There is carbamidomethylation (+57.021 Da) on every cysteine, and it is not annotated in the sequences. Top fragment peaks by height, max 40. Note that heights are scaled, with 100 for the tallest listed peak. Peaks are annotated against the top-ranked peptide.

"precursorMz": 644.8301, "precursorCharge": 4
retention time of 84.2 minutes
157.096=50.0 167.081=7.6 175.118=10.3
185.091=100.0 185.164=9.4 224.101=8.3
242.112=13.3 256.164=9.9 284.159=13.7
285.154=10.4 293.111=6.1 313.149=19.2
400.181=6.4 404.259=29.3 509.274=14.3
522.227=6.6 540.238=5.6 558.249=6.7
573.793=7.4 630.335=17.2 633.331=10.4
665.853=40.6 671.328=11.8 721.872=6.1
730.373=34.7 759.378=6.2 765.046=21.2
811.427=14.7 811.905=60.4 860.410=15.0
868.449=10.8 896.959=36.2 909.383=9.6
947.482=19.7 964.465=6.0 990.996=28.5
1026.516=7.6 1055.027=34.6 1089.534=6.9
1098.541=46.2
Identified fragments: 175.118 [y1 +R], 404.259 [y3 +KT], 633.331 [y5 +ND], 509.274 [y8++ +LRD], 573.793 [y9++ +E], 630.335 [y10++ +L], 665.853 [y11++ +A], 730.373 [y12++ +E], 811.905 [y13++ +Y], 868.449 [y14++ +I], 896.959 [y15++ +G], 947.482 [y16++ +T], 990.996 [y17++ +S], 1026.516 [y18++ +A], 1055.027 [y19++ +G], 1098.541 [y20++ +S], 765.046 [y21+++ +P], 185.091 [b2 +(ac)-AA], 284.159 [b3 +V], 1089.534 [y20-H2O++], 167.081 [b2-H2O], 157.096 [a2], 256.164 [a3], 224.101 [int PSG-H2O], 242.112 [int PSG], 293.111 [int YE], 313.149 [int PSGA], 400.181 [int PSGAS]
Suggested sequence: (ac)-AAVPSGASTGIYEALELRDNDKTR [high, 99%]
Mods: acetylation on the N-terminus
Elemental formula: C109H178N32O40
Error: +1.4 ppm
Intensity explained: 86%
Protein match: Alpha-enolase (ENO1, P06733)
Organism: Homo sapiens
Measured neutral mass: 2575.291 Da
Residues whose order the peaks leave open: A1-A2, L17-D19, N20-D21, K22-T23

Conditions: The specimen is from Homo sapiens. Experimental condition: material: monocyte culture supernatant (secretome); method: SDS-PAGE in-gel digest, nanoLC-MS/MS Q Exactive HCD, label-free. Digestion of the proteins employed trypsin. The fragmentation method was HCD.